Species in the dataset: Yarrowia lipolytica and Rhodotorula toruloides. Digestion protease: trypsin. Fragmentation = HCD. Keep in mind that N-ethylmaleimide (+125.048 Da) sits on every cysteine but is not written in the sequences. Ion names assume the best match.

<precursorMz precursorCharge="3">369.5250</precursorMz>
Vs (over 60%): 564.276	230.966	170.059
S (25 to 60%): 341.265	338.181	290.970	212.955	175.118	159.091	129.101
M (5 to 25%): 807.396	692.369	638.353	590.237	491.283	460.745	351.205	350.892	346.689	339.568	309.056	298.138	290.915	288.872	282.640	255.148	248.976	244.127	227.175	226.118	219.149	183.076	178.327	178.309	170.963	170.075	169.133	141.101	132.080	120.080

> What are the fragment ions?
175.118 = y1 +R, 338.181 = y2 +Y, 564.276 = y4 +PE, 282.640 = y4(2+), 692.369 = y5 +K, 346.689 = y5(2+), 807.396 = y6 +D, 460.745 = y7(2+) +L, 159.091 = imm(W)

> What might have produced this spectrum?
WLDKPEYR
Assignment confidence: secure, 99%
Alternative assignments: none close

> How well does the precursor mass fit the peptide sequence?
A theoretical m/z of 369.5258 puts the error at -2.2 ppm.

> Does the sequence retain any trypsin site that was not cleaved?
Count: 0.